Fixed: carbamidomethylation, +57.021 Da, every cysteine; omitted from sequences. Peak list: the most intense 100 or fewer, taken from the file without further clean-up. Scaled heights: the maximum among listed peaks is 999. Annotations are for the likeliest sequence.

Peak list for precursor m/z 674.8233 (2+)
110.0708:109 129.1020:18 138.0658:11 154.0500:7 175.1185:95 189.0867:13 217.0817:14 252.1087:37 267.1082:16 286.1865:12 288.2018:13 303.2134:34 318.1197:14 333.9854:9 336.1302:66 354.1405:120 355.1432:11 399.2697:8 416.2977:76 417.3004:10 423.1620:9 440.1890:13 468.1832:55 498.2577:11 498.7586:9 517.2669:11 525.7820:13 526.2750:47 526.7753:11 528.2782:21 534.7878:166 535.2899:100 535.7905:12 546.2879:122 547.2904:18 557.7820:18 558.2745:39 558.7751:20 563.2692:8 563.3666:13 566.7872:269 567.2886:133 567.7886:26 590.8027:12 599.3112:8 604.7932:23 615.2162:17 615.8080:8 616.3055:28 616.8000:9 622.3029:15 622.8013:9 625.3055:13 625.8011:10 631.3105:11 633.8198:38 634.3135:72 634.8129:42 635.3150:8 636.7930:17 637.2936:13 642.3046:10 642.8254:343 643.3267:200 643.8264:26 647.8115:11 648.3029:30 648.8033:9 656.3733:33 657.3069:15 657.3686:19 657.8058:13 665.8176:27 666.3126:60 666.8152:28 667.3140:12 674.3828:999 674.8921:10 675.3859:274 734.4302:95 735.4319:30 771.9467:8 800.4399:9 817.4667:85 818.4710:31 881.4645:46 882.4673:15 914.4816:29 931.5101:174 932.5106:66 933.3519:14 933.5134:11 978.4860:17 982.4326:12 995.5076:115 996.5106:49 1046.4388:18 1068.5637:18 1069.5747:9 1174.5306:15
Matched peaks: 110.0708 imm(H), 175.1185 y1, 189.0867 a2, 217.0817 b2, 252.1087 int. HN, 267.1082 int. EH, 286.1865 y2-NH3, 303.2134 y2, 336.1302 b3-H2O, 354.1405 b3, 355.1432 b3 13C, 399.2697 y3-NH3, 416.2977 y3, 417.3004 y3 13C, 440.1890 a4, 468.1832 b4, 498.2577 y8²⁺, 498.7586 y8²⁺ 13C, 534.7878 y9-CH4SO²⁺, 535.2899 y9-CH4SO²⁺ 13C, 535.7905 y9-CH4SO²⁺ 13C2, 558.2745 y9-NH3²⁺, 558.7751 y9-NH3²⁺ 13C, 563.3666 y4, 566.7872 y9²⁺, 567.2886 y9²⁺ 13C, 567.7886 y9²⁺ 13C2, 599.3112 y10-CH4SO²⁺, 615.2162 b5, 622.3029 y10-H2O²⁺, 622.8013 y10-H2O²⁺ 13C, 631.3105 y10²⁺, 642.8254 parent-CH4SO²⁺, 643.3267 parent-CH4SO²⁺ 13C, 643.8264 parent-CH4SO²⁺ 13C2, 665.8176 parent-H2O²⁺, 666.3126 parent-NH3²⁺, 666.8152 parent-NH3²⁺ 13C, 667.3140 parent-NH3²⁺ 13C2, 734.4302 y6, 735.4319 y6 13C, 817.4667 y7-CH4SO, 818.4710 y7-CH4SO 13C, 881.4645 y7, 882.4673 y7 13C, 931.5101 y8-CH4SO, 932.5106 y8-CH4SO 13C, 933.3519 b8, 933.5134 y8-CH4SO 13C2, 978.4860 y8-NH3, 982.4326 b9-CH4SO, 995.5076 y8, 996.5106 y8 13C, 1046.4388 b9, 1068.5637 y9-CH4SO, 1069.5747 y9-CH4SO 13C, 1174.5306 b10
Call: SEHNM(+15.99)GNFIKR
Match confidence: 0.99
Molecular formula: C56H89N19O18S
Calculated mass: 1347.6354 Da
Precursor mass error: -2.5 ppm
Explained intensity: 59%
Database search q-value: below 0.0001
Neutral mass: 1347.632 Da

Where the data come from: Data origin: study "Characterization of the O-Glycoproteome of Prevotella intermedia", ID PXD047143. The sample is from Prevotella intermedia ATCC 25611 = DSM 20706. Sample conditions: strain: ATCC 25611. Digest: trypsin. Mass spectrometer used: Orbitrap Fusion Lumos.